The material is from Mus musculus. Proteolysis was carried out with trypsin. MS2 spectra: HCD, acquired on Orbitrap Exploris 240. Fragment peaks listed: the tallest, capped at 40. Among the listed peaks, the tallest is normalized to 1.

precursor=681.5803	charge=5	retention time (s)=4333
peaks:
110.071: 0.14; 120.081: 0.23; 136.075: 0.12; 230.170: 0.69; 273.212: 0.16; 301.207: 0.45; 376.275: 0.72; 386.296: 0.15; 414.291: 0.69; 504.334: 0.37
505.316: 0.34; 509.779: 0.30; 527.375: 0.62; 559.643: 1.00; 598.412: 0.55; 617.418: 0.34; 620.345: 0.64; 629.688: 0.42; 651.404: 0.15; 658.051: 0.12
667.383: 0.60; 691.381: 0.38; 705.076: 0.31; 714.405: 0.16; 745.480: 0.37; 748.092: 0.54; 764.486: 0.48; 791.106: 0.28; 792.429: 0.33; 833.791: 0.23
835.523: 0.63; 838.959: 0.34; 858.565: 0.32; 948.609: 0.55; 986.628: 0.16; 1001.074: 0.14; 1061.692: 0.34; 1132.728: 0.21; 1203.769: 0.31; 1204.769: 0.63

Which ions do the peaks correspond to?
376.275 is y(1) +K[TMT6plex], 505.316 is y(2) +E, 620.345 is y(3) +D, 691.381 is y(4) +A, 792.429 is y(5) +T, 509.779 is b(7)^2, 838.959 is b(10)^2 +WK[TMT6plex]D, 559.643 is b(10)^3, 629.688 is b(12)^3 +PL, 667.383 is b(13)^3 +I, 705.076 is b(14)^3 +L, 748.092 is b(15)^3 +E, 791.106 is b(16)^3 +E, 833.791 is b(17)^3 +Q, 120.081 is immonium F, 230.170 is cleaved tag

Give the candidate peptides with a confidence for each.
[TMT6plex]-SSRPVFDWK[TMT6plex]DPLILEEQLTADEK[TMT6plex] [almost certain]
Apparently also in the isolation window: [TMT6plex]-AILAFLQK[TMT6plex] (2+, m/z 681.45): 414.291 is b(2), 504.334 is y(2), 527.375 is b(3), 598.412 is b(4), 617.418 is y(3), 745.480 is b(5), 764.486 is y(4), 835.523 is y(5), 858.565 is b(6), 948.609 is y(6), 986.628 is b(7), 1061.692 is y(7)